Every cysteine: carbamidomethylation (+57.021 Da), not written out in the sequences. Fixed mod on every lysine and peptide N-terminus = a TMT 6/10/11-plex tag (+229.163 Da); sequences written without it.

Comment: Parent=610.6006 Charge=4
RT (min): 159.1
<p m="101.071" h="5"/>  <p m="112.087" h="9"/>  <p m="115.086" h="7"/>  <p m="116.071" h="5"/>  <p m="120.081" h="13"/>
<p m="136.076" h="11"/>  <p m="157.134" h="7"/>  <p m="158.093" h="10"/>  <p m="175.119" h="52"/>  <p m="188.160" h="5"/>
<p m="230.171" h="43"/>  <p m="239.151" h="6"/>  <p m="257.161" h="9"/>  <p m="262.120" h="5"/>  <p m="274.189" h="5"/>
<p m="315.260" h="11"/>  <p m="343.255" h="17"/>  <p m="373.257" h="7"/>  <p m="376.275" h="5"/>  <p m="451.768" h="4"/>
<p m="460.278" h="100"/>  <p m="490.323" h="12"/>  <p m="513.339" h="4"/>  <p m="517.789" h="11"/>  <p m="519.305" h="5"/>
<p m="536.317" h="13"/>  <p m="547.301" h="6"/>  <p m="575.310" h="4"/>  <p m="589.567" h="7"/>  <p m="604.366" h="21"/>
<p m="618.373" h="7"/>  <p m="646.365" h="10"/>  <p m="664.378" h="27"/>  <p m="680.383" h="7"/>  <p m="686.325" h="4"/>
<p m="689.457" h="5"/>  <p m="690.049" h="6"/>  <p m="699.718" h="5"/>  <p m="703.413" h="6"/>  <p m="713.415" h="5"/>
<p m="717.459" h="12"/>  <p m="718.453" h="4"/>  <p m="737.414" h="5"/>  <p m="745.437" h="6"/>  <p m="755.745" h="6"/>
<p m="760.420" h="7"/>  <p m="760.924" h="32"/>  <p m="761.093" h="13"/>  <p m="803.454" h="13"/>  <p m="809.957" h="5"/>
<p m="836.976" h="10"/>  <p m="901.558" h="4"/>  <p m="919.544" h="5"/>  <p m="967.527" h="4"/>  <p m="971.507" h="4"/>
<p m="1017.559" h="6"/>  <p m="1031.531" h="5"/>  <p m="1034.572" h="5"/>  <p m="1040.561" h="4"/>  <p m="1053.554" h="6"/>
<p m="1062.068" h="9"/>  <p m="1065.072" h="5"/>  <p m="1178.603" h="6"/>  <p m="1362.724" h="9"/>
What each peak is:
101.071 → imm Q
112.087 → imm R-NH3
120.081 → imm F
136.076 → imm Y
158.093 → y1-NH3
175.119 → y1
230.171 → tag ion
257.161 → y2-NH3
262.120 → internal-FN
274.189 → y2
315.260 → a1
343.255 → b1
373.257 → y3
451.768 → y7-NH3²⁺
460.278 → y7²⁺
490.323 → b2
517.789 → y8²⁺
536.317 → y4
547.301 → internal-VRQY
575.310 → y9²⁺
604.366 → b3
664.378 → y5
689.457 → a4
699.718 → y15³⁺
703.413 → b8²⁺
717.459 → b4
760.924 → b9²⁺
803.454 → y6-NH3
809.957 → y11-NH3²⁺
919.544 → y7
1017.559 → y8-NH3
1034.572 → y8
1040.561 → y15-NH3²⁺
Hits: {"LFNLSKEDDVRQYVVR": "high"}
Formula: C104[13C]8H181N27[15N]2O31 | Mass error: +1.9 ppm | Cleavages seen: 12 of 15 | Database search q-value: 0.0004 | Source protein: Small ribosomal subunit protein eS6 (Rps6, P62754) | Protein positions: 144-159 | Organism: Mus musculus | Residues whose order the peaks leave open: S5-E7, V10-R11

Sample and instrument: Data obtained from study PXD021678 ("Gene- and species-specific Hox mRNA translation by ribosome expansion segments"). The sample comes from Mus musculus. Sample details: strain: C3H/10T1/2; material: cell lysate; extract: 4xS1m aptamer RNA pulldown, RNase A eluate. Enzymatic digestion was performed using trypsin. Run on LTQ Orbitrap Elite, fragmented with HCD.